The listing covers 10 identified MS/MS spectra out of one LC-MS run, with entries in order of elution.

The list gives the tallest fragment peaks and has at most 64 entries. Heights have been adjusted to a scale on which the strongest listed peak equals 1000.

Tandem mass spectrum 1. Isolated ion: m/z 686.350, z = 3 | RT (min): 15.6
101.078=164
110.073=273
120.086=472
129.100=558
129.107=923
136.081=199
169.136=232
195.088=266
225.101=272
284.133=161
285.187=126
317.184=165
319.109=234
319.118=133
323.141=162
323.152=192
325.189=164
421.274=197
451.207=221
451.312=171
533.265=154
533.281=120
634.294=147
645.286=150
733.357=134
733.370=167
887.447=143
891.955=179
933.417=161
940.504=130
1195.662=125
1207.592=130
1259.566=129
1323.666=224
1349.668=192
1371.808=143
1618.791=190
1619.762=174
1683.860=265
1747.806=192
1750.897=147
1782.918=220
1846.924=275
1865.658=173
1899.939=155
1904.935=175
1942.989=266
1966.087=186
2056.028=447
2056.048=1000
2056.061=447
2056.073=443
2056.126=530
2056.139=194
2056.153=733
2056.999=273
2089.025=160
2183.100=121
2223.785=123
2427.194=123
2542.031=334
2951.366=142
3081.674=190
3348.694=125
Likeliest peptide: LPVQLQRAM[Oxidation]AAEAEASREA
ID confidence: fairly high
Other candidates: none in contention
Chemical formula: C85H145N27O30S; Theoretical neutral mass: 2056.0371 Da; Organism: Homo sapiens
Fragment annotation: 1846.924 -> y17, 1747.806 -> y16, 1619.762 -> y15, 323.141 -> y6-NH3²⁺, 933.417 -> y9, 533.265 -> y5, 645.286 -> y6-NH3, 733.357 -> y7, 1195.662 -> b11

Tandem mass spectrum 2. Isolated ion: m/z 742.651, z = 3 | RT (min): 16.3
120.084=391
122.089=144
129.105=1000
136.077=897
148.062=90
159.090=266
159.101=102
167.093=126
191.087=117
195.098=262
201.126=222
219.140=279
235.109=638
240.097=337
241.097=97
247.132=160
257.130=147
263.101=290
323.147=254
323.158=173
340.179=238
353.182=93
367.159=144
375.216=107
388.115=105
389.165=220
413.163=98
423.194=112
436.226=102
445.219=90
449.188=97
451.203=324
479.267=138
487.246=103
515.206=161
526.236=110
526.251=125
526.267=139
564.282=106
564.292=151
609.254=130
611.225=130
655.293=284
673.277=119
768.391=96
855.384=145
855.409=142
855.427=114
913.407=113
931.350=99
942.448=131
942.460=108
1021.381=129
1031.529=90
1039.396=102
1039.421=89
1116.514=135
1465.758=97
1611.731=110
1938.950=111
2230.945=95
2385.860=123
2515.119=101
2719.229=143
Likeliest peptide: DFEQEM[Oxidation]ATAASSSSLEKSYE
ID confidence: fairly high
Other candidates: none in contention
Chemical formula: C92H140N22O40S; Theoretical neutral mass: 2224.9318 Da
Fragment annotation: 136.077 -> imm. Y, 235.109 -> a2, 263.101 -> b2, 655.293 -> y5, 855.409 -> y7, 1116.514 -> y10, 942.448 -> y8, 1021.381 -> b9-H2O, 526.251 -> y4, 1039.396 -> b9, 768.391 -> y6, 148.062 -> y1

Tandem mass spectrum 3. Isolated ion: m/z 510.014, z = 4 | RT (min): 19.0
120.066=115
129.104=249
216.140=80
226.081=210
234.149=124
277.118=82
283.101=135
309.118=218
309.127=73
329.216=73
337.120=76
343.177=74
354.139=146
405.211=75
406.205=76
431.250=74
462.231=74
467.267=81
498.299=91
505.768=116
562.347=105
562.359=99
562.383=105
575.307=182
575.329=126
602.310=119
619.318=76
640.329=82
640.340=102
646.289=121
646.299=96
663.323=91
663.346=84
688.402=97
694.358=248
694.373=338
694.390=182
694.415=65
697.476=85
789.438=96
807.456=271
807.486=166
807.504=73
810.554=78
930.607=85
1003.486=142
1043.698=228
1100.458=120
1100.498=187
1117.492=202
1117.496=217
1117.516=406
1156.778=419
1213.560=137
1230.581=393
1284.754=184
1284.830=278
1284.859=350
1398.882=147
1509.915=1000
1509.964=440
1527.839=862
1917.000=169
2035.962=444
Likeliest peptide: GERAMTKDNNLLGKFELT
ID confidence: fairly high
Other candidates: none in contention
Chemical formula: C87H145N25O29S; Theoretical neutral mass: 2036.0361 Da; Organism: Homo sapiens
Fragment annotation: 1230.581 -> b11, 694.373 -> y6, 807.456 -> y7, 1117.496 -> b10, 1100.498 -> b10-NH3, 1213.560 -> b11-NH3, 602.310 -> b16³⁺, 505.768 -> parent-NH3⁴⁺, 120.066 -> y1, 789.438 -> y7-H2O, 646.299 -> b6, 663.346 -> b12-H2O²⁺, 343.177 -> b3

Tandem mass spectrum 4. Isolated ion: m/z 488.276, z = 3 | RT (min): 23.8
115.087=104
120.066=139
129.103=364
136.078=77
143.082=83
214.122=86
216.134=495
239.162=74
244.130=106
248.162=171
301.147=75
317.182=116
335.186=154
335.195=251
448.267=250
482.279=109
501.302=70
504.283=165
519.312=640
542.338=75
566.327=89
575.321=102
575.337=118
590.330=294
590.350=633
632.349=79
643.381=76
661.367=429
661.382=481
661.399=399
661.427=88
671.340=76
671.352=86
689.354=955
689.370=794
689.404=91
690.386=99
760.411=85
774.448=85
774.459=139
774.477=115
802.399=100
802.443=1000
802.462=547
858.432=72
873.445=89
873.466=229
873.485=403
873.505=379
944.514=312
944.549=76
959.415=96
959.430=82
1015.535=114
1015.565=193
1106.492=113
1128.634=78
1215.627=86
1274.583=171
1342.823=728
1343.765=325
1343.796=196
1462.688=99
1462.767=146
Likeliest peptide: KDFLAGGIAAAISKT
ID confidence: high
Other candidates: none in contention
Chemical formula: C66H111N17O20; Theoretical neutral mass: 1461.8191 Da; Organism: Homo sapiens
Fragment annotation: 802.443 -> b8, 689.354 -> b7, 519.312 -> y5, 590.350 -> y6, 216.134 -> a2, 661.382 -> y7, 661.367 -> a7, 873.485 -> b9, 1343.765 -> b14, 944.514 -> b10, 335.195 -> y3, 1015.565 -> b11, 248.162 -> y2, 504.283 -> b4, 120.066 -> y1, 317.182 -> y3-H2O, 774.477 -> y8, 482.279 -> parent-H2O³⁺, 244.130 -> b2, 115.087 -> internal AA-CO, 575.321 -> b5, 671.352 -> b7-H2O, 774.448 -> a8, 143.082 -> internal AA, 632.349 -> b6, 1128.634 -> b12, 643.381 -> y7-H2O, 501.302 -> y5-H2O

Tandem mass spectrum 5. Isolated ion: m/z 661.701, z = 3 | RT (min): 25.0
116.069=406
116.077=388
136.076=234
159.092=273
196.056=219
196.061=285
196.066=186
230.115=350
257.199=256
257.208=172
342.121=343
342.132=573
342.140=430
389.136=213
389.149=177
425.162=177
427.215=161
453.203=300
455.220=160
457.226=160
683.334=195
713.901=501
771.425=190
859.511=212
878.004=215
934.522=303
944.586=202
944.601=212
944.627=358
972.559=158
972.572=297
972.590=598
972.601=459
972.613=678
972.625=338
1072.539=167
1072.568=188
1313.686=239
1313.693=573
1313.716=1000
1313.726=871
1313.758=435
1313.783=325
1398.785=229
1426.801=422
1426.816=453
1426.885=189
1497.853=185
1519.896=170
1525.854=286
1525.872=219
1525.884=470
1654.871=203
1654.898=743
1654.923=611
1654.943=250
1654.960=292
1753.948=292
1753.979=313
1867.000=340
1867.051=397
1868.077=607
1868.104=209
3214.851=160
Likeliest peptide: KIGARVYALPEDLVEVNP
ID confidence: fairly high
Other candidates: none in contention
Chemical formula: C90H147N23O27; Theoretical neutral mass: 1982.0837 Da; Organism: Homo sapiens
Fragment annotation: 1313.726 -> b12, 1654.923 -> b15, 342.132 -> internal PED, 713.901 -> b13²⁺, 972.601 -> b9, 1426.801 -> b13, 116.069 -> y1, 230.115 -> y2, 1753.979 -> b16, 934.522 -> b17²⁺, 136.076 -> imm. Y, 1525.872 -> b14, 859.511 -> b8, 944.601 -> a9, 457.226 -> internal EDLV

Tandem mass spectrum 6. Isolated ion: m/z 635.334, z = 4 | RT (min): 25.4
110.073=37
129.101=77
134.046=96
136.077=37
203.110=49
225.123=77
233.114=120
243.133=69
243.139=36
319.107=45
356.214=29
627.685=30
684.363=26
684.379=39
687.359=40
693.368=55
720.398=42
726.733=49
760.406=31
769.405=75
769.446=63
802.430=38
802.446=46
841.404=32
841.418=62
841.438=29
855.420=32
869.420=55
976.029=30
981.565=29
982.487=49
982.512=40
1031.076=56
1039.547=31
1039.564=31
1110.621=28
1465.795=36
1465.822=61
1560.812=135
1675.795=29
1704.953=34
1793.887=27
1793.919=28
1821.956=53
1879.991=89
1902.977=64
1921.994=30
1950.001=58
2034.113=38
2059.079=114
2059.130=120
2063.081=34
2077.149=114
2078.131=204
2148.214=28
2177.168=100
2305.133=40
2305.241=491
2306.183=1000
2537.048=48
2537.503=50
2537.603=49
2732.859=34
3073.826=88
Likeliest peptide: [Acetyl]-SILKIHAREIFDSRGNPTVEVD
ID confidence: fairly high
Other candidates: none in contention
Chemical formula: C111H180N32O36; Theoretical neutral mass: 2537.3238 Da; Organism: Homo sapiens
Fragment annotation: 2306.183 -> b20, 2078.131 -> b18, 233.114 -> y2, 2177.168 -> b19, 134.046 -> y1, 1879.991 -> b16, 225.123 -> b2-H2O, 769.405 -> b20³⁺, 243.133 -> b2, 1465.822 -> b12, 693.368 -> b18³⁺, 802.430 -> b21³⁺, 110.073 -> imm. H, 1039.564 -> b18²⁺, 356.214 -> b3

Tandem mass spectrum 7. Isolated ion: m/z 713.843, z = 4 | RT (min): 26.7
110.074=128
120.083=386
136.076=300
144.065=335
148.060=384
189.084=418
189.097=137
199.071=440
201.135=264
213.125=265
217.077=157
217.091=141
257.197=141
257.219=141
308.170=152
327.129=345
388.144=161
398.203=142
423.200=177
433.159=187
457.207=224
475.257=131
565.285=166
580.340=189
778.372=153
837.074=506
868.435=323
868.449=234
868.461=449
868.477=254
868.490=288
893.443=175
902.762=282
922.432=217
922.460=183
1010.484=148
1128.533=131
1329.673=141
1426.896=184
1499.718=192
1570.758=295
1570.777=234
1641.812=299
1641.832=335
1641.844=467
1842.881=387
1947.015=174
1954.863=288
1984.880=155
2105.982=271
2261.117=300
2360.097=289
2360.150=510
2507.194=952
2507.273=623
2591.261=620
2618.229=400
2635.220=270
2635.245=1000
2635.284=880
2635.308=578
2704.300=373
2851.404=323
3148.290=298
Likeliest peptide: DTQFVRFDSDAASQRMEPRAPWIE
ID confidence: fairly high
Other candidates: none in contention
Chemical formula: C124H186N36O40S; Theoretical neutral mass: 2851.3348 Da; Organism: Homo sapiens
Fragment annotation: 868.461 -> y7, 199.071 -> b2-H2O, 189.084 -> a2, 2618.229 -> y22-H2O, 120.083 -> imm. F, 148.060 -> y1, 327.129 -> b3-H2O, 1641.812 -> y14, 2105.982 -> y18, 1570.777 -> y13, 922.432 -> y16²⁺, 1499.718 -> y12, 1984.880 -> b17, 1128.533 -> y9

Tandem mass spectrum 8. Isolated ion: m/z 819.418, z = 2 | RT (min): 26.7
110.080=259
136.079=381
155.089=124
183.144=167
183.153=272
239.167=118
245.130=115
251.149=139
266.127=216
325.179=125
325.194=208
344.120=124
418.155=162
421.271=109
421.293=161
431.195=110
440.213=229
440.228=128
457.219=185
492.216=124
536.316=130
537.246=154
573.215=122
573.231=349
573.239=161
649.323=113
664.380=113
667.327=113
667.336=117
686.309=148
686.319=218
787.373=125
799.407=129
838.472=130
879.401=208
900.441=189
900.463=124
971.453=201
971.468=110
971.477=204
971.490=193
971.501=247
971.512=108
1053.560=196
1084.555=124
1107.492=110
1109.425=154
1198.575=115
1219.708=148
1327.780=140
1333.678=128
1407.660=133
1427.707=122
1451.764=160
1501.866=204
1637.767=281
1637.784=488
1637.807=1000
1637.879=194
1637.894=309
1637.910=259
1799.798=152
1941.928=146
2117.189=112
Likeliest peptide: PLNDNIATLLHQSSD
ID confidence: fairly high
Other candidates: none in contention
Chemical formula: C69H112N20O26; Theoretical neutral mass: 1636.8057 Da; Organism: Homo sapiens
Fragment annotation: 1637.807 -> parent, 573.231 -> y5, 440.213 -> b4, 971.477 -> y9, 900.441 -> y8, 418.155 -> y4-H2O, 686.309 -> y6, 799.407 -> y7, 1084.555 -> y10, 667.336 -> b6, 649.323 -> b6-H2O

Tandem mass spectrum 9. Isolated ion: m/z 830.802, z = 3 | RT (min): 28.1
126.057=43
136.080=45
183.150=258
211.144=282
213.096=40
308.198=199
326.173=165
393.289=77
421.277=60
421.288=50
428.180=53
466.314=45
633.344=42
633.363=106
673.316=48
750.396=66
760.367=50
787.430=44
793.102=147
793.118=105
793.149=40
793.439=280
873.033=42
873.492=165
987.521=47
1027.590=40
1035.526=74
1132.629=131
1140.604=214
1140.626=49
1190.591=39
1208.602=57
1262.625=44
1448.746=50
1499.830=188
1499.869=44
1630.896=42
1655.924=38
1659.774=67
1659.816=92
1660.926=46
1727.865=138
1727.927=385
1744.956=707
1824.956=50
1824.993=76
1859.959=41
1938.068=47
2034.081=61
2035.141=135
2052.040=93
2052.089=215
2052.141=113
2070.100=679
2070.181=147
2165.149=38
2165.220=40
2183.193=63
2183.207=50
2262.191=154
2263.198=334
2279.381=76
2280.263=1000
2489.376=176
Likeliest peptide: LPPLPLDPVLRAPGGRPAPSQDLN
ID confidence: fairly high
Other candidates: none in contention
Chemical formula: C112H184N32O32; Theoretical neutral mass: 2489.3754 Da; Organism: Homo sapiens
Fragment annotation: 2280.263 -> y22, 1744.956 -> y17, 2070.100 -> y20, 1727.927 -> y17-NH3, 2263.198 -> y22-NH3, 211.144 -> b2, 793.439 -> y23³⁺+i, 183.150 -> a2, 2052.089 -> y20-H2O, 308.198 -> b3, 326.173 -> internal PLD, 2262.191 -> y22-H2O, 793.102 -> y23³⁺, 633.363 -> internal PPLPLD, 393.289 -> a4, 2183.193 -> y21, 421.277 -> b4, 1208.602 -> y12, 428.180 -> internal PSQD, 1140.626 -> y22²⁺, 673.316 -> y6, 466.314 -> internal PVLR, 1262.625 -> y13-NH3, 1630.896 -> y16-NH3, 1859.959 -> y18, 1190.591 -> y12-H2O, 2165.149 -> y21-H2O

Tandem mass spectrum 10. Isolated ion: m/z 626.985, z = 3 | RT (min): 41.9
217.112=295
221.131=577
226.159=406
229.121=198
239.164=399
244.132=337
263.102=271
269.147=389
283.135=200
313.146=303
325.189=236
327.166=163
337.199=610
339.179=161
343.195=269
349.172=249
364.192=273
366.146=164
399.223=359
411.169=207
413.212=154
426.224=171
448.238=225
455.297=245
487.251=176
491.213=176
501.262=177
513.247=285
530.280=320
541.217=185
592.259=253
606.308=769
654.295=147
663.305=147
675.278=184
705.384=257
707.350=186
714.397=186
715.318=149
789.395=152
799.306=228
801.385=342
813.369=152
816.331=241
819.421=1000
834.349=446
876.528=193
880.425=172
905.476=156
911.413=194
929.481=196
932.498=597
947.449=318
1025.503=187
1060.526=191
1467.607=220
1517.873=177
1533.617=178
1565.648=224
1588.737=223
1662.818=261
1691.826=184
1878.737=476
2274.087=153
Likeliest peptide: TFDIDANGILNVSAVDKS
ID confidence: high
Other candidates: none in contention
Chemical formula: C81H131N21O30; Theoretical neutral mass: 1877.9371 Da; Organism: Homo sapiens
Fragment annotation: 819.421 -> y8, 606.308 -> y6, 932.498 -> y9, 221.131 -> a2, 834.349 -> b8, 947.449 -> b9, 343.195 -> internal VDK, 705.384 -> y7, 592.259 -> b5, 349.172 -> y3, 448.238 -> y4, 1060.526 -> b10, 501.262 -> y5-H2O, 491.213 -> internal FDID, 663.305 -> b6

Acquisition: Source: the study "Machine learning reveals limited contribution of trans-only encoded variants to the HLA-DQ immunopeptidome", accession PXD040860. Sample species: Homo sapiens. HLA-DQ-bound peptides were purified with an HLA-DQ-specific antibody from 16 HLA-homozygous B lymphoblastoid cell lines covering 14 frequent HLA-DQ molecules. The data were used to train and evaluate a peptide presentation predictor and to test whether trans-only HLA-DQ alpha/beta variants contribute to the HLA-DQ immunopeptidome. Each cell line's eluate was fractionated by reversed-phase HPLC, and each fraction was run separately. Note that the peptides were measured with no protease digestion. MS/MS acquired on TripleTOF 5600.